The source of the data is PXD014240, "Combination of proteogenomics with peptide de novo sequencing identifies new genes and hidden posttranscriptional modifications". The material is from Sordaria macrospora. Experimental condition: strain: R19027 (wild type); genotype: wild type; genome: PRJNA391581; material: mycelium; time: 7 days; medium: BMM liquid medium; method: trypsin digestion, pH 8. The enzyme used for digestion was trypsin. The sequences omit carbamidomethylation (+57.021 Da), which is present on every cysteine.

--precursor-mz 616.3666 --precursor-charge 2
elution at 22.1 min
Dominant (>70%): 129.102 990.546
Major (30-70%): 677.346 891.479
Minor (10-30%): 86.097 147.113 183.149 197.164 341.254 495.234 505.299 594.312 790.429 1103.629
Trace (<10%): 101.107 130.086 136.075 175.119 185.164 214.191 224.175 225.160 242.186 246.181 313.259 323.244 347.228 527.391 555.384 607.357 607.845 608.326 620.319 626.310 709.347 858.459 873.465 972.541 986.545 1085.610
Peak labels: 86.097 Imm-L/I | 101.107 a1+ | 129.102 y1-H2O+ | 130.086 y1-NH3+ | 147.113 y1+ | 214.191 a2+ | 224.175 b2-H2O+ | 225.160 b2-NH3+ | 242.186 b2+ | 246.181 y2+ | 313.259 a3+ | 323.244 b3-H2O+ | 341.254 b3+ | 347.228 y3+ | 505.299 y5+ | 527.391 a5+ | 555.384 b5+ | 607.357 prec-H2O++ | 620.319 y6+ | 677.346 y7+ | 790.429 y8+ | 873.465 y9-H2O+ | 891.479 y9+ | 972.541 y10-H2O+ | 986.545 b10+ | 990.546 y10+ | 1085.610 b11+ | 1103.629 y11+
Plausible peptides:
- KIVTLGDGTTVK (0.99)
Theoretical neutral mass: 1230.7184 Da; Precursor mass error: +0.2 ppm; Share of listed intensity explained: 82%; Backbone bonds with an ion: 10 of 11; Neutral mass: 1230.719 Da; Residues the ladder does not order: G8-T9